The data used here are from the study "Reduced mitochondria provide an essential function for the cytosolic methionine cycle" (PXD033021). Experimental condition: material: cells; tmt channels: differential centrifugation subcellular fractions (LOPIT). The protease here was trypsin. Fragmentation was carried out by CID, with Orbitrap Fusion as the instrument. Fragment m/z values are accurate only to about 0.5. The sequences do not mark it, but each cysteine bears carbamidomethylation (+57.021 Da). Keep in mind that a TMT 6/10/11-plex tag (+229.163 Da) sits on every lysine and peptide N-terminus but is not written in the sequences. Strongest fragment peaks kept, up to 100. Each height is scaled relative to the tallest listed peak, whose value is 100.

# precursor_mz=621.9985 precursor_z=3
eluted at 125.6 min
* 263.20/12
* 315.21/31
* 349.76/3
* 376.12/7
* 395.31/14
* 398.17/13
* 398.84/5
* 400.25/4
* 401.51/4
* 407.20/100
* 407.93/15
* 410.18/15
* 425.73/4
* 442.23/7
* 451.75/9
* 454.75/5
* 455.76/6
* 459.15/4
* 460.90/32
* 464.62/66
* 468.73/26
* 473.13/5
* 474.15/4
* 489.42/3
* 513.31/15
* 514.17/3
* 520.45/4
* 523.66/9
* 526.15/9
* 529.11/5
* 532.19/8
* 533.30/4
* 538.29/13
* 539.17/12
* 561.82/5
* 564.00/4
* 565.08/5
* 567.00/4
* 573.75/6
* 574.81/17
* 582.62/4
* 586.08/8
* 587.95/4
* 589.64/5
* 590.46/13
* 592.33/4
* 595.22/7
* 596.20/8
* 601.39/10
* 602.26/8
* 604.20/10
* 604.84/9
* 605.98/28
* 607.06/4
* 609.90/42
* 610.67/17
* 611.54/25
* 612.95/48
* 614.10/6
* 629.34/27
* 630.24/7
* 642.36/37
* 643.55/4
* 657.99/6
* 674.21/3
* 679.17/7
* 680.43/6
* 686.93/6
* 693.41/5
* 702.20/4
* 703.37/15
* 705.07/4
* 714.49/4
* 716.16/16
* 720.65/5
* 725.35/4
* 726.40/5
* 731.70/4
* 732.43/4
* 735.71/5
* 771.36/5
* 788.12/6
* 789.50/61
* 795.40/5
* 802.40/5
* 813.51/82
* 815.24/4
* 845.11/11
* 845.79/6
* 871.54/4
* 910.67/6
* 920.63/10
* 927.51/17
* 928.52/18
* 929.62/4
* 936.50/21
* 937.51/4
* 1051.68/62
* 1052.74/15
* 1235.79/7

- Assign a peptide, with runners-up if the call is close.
  VAIEFFDPSPASQAR
Match confidence: 0.99

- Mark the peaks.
  315.21 [y6^2+] | 398.17 [y8-18^2+] | 400.25 [b2] | 407.20 [y8^2+] | 460.90 [y4] | 464.62 [y9^2+] | 513.31 [b3] | 526.15 [b7^2+] | 532.19 [y5] | 538.29 [y10^2+] | 574.81 [b8^2+] | 629.34 [y6] | 630.24 [y6 iso1] | 642.36 [b4] | 643.55 [b4 iso1] | 716.16 [y7] | 789.50 [b5] | 813.51 [y8] | 928.52 [y9] | 929.62 [y9 iso1] | 936.50 [b6] | 937.51 [b6 iso1] | 1051.68 [b7] | 1052.74 [b7 iso1]

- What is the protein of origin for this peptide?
  Mitotic checkpoint protein BUB3.1 (PAPYR_1510, A0ABQ8UUT2), residues 199 to 213.

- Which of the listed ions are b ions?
  b2, b3, b4, b5, b6, b7 and b8.